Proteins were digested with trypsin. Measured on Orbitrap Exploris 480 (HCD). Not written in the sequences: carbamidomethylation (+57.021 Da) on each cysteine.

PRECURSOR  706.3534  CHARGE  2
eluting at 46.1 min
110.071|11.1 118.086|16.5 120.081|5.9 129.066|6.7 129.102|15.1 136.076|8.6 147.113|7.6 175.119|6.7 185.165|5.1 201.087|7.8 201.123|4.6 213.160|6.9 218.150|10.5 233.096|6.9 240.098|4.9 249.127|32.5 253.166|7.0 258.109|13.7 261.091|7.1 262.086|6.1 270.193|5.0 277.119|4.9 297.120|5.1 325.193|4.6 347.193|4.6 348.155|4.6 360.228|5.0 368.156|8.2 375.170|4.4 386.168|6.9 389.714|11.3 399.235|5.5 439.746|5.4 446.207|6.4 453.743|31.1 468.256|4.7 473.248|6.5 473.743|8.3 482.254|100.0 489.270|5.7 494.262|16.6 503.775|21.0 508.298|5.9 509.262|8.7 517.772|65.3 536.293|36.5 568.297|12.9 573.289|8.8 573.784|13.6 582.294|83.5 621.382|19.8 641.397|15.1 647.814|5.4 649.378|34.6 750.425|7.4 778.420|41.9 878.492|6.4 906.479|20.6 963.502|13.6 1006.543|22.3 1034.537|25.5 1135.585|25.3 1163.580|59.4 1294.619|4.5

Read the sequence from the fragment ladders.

The precursor is at m/z 706.3534, its charge is 2+, and its neutral mass is 1410.692 Da.

b ladder, starting at 1.007 for a proton, read from the N-terminus:
b2 270.193: +269.186 = a gap consistent with L/I + R
b3 399.235: +129.042 = E
b4 536.293: +137.058 = H
b5 649.378: +113.085 = L/I
b6 778.420: +129.042 = E
b7 906.479: +128.059 = Q
b8 963.502: +57.023 = G
b9 1034.537: +71.035 = A
b10 1163.580: +129.043 = E
b11 1294.619: +131.039 = M
Delta (MH+ - H2O - last b): 99.07 = V

The steps fix (269.186 Da)EHLEQGAEMV, where a mass stands for residues that they leave open. Read L as L or I.

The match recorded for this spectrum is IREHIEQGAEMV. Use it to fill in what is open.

- IR: calculated 269.185, observed 269.186
The peptide's calculated mass is 1410.693 Da.

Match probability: 0.99
Identified fragments:
ion	m/z
b8(2+)	482.254
b10(2+)	582.294
b9(2+)	517.772
b10	1163.580
b6	778.420
b4	536.293
b5	649.378
y2	249.127
b7(2+)	453.743
b9	1034.537
a10	1135.585
a9	1006.543
b7	906.479
a5	621.382
y1	118.086
int EQ	258.109
b8	963.502
b10-NH3(2+)	573.784
b6(2+)	389.714
imm(H)	110.071
b10-H2O(2+)	573.289
b9-NH3(2+)	509.262
b8-NH3(2+)	473.743
int AE	201.087
a6	750.425
int EM	261.091
b2-NH3	253.166
int EM-CO	233.096
int EQGA	386.168
int GA	129.066
b8-H2O(2+)	473.248
a4	508.298
b3	399.235
b11(2+)	647.814
b2	270.193
int EQ-H2O	240.098
b11	1294.619